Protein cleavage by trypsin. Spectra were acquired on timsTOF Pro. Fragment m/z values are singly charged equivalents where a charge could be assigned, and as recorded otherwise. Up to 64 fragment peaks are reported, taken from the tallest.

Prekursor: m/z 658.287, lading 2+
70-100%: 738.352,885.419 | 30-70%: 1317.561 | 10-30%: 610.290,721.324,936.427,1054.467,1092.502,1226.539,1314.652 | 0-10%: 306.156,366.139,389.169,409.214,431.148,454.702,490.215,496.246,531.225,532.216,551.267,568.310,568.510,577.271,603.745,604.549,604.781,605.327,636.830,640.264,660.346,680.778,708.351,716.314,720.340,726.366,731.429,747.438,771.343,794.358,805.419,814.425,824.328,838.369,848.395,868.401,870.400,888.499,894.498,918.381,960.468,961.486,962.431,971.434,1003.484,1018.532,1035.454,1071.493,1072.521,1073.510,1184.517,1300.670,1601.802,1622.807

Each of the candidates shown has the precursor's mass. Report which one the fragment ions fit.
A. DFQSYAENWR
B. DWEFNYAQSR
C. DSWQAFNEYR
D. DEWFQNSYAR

The peptide is DEWFQNSYAR (D). Matched b and y ions per candidate: 1 for A, 3 for B, 0 for C and 7 for D.

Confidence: 0.99
Assignments: y(3) (409.21) | b(3) (431.15) | y(4) (496.25) | y(5) (610.29) | y(6)-H2O (720.34) | y(6)-NH3 (721.32) | y(6) (738.35) | y(7)-NH3 (868.40) | y(7) (885.42) | y(8)-NH3 (1054.47) | y(8) (1071.49)